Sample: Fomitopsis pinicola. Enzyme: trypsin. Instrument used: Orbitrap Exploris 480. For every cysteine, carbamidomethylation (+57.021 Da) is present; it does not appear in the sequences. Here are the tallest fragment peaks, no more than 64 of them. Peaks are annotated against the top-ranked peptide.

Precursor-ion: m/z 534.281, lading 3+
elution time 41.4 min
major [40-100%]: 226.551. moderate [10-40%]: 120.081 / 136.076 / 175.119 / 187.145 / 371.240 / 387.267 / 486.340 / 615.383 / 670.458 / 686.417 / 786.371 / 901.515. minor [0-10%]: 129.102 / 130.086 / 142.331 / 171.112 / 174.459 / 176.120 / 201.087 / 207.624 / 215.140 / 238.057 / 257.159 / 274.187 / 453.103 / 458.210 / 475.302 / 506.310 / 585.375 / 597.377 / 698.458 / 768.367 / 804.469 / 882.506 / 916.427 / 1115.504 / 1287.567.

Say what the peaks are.
175.119 is y1 +R; 274.187 is y2 +V; 387.267 is y3 +L; 486.340 is y4 +V; 615.383 is y5 +E; 686.417 is y6 +A; 786.371 is b7; 458.210 is b8^2+ +E; 1115.504 is b10 +AE; 257.159 is y2-NH3; 597.377 is y5-H2O; 768.367 is b7-H2O; 215.140 is a2; 371.240 is a3; 201.087 is internal EA

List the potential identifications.
ELRDASNEAEVLVR
Est. probability: 0.99
Could also be: none

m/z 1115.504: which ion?
m/z 1115.504 corresponds to b10, i.e. the first 10 residues (ELRDASNEAE), charge 1+.

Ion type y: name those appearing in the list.
y1, y2, y3, y4, y5 and y6.

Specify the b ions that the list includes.
b7, b8 and b10.

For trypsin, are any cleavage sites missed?
Missed sites: 1, after R3.